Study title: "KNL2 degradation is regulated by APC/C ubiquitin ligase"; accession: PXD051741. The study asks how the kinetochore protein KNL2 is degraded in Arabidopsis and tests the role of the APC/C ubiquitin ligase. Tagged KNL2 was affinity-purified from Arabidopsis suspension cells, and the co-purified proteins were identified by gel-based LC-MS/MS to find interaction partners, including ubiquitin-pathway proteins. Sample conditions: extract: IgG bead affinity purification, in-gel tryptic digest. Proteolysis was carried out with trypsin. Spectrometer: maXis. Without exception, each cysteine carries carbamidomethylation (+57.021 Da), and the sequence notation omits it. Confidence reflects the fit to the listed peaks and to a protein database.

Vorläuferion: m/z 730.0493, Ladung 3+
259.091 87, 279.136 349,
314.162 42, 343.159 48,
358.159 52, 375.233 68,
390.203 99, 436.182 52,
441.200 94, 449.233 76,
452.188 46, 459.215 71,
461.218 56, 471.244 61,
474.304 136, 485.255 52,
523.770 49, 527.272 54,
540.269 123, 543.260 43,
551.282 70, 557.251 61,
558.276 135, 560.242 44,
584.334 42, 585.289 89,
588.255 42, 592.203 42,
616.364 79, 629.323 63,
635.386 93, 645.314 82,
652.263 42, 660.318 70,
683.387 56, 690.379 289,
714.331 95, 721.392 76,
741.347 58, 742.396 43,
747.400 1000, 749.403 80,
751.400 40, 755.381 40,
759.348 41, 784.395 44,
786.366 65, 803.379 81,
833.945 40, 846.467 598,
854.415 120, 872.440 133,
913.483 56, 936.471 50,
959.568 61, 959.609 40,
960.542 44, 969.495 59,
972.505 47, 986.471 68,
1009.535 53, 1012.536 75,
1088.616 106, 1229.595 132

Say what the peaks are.
y3 +SIR 375.233 | y4 +V 474.304 | y6 +SE 690.379 | y7 +G 747.400 | y8 +V 846.467 | y9 +I 959.568 | y10 +E 1088.616 | b4 459.215 | b5 +V 558.276 | b6 +S 645.314 | b7 +N 759.348 | b8 +L 872.440 | b11 +VEE 1229.595 | b4-H2O 441.200 | b5-H2O 540.269 | b7-H2O 741.347 | b8-H2O 854.415 | internal EE 259.091 | internal VEE 358.159 | internal LVEE 471.244

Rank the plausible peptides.
ELTDVSNLVEEIVGSEVSIR
Confidence in the match: 99%